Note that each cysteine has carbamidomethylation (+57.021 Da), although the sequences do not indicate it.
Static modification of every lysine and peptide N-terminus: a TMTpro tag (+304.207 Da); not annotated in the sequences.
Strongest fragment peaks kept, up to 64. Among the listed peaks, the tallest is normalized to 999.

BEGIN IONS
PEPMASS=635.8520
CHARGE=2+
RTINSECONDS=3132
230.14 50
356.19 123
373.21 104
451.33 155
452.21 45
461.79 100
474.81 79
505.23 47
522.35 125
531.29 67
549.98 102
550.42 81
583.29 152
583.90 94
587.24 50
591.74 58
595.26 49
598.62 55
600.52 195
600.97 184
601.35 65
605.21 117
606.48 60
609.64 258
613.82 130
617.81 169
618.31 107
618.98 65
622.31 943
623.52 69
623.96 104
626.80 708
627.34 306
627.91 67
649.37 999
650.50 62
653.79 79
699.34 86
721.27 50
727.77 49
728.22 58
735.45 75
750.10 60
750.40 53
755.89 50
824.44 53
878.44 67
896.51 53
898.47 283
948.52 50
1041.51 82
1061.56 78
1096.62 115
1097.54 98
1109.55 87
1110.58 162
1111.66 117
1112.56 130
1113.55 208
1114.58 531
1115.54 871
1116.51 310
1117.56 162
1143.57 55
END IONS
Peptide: TTDLYPTR (0.95)
Mods: only the fixed ones; Theoretical neutral mass: 1269.6890 Da; Mass error: +0.4 ppm; Backbone bonds with an ion: 4 of 7; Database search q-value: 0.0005; Protein: Ectoine hydroxylase (KY5_1780, A0A291Q5I6); Residues: 8-15; Taxon: Streptomyces formicae; Observed mass: 1269.689 Da
Assigned peaks:
y5 649.37
b3 622.31
parent-H2O^2+ 626.80
b5 898.47
y3-NH3 356.19
b7 1096.62
y3 373.21
b7 isotope 1097.54
b4 735.45
y5 isotope 650.50

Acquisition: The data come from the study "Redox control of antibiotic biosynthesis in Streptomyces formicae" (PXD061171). The biological source of the sample is Streptomyces formicae. Conditions of this sample: material: whole-cell biomass; medium: SFM agar; time: 5 days growth. Digestion: trypsin. Fragmentation was carried out by CID, with Orbitrap Eclipse as the instrument. MS2 resolution: low (0.5 m/z tolerance).